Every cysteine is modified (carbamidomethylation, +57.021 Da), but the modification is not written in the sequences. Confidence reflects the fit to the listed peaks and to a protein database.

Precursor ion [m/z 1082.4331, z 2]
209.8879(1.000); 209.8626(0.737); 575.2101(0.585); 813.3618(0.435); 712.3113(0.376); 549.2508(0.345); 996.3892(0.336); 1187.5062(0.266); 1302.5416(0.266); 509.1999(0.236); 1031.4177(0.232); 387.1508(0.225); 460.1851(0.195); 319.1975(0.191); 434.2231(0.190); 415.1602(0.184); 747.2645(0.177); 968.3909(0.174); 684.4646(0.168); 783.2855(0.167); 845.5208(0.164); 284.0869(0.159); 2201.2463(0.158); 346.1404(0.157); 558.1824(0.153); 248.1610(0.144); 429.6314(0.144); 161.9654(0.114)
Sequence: no peptide assigned
Neutral mass: 2162.852 Da

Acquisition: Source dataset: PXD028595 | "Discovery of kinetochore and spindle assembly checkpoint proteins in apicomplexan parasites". The sample originates from Plasmodium berghei anka. Sample conditions: strain: ANKA; extract: immunoprecipitation (on-bead digest). What were the spectra measured on? Q Exactive HF.